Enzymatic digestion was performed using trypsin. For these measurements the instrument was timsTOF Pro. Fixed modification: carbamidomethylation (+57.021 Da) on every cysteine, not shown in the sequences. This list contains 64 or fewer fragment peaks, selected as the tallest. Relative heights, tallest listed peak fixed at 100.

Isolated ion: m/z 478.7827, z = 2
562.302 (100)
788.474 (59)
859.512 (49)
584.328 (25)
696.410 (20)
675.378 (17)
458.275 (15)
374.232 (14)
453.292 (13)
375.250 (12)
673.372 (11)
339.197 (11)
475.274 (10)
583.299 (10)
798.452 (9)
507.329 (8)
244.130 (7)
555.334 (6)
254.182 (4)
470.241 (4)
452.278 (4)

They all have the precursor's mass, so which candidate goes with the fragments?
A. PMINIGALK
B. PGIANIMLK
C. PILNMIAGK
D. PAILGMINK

Which one? D, PAILGMINK. The b and y ion matches total 1 for A, 2 for B, 1 for C and 7 for D.

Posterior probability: 99%
Interpreted peaks:
- y5, 562.302
- y7, 788.474
- y8, 859.512
- b7, 696.410
- y6, 675.378
- y3, 374.232
- y2-NH3, 244.130
- a3, 254.182
- b5, 452.278